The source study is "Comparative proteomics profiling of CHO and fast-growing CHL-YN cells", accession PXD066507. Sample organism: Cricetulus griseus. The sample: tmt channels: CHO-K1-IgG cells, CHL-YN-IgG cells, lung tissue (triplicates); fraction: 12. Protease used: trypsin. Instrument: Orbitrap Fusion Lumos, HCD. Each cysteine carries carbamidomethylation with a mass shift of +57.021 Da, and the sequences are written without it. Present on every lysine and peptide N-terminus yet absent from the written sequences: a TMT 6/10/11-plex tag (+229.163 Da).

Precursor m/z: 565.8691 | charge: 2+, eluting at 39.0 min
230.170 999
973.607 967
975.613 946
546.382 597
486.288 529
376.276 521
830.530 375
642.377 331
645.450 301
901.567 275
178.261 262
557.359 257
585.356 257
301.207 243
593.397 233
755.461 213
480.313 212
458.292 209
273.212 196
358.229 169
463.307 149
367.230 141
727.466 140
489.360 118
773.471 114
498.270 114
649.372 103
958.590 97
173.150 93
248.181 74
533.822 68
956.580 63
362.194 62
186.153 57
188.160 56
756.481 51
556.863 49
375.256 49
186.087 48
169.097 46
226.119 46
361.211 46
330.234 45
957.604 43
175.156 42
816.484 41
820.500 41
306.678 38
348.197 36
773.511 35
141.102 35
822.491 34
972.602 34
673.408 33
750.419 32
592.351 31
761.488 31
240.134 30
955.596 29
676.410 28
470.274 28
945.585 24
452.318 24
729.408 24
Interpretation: AGQVGLK (prob. 0.99)
PTMs: only the fixed ones | Theoretical neutral mass: 1129.7225 Da | Explained intensity: 54% | Taxon: Cricetulus griseus
Fragment ions:
186.09: internal GQ
230.17: tag ion
273.21: a1
301.21: b1
330.23: a2
358.23: b2
376.28: y1
458.29: a3
486.29: b3
489.36: y2
546.38: y3
556.86: parent-H2O²⁺
557.36: parent-NH3²⁺
585.36: b4
642.38: b5
645.45: y4
727.47: a6
755.46: b6
756.48: y5-NH3
773.51: y5
830.53: y6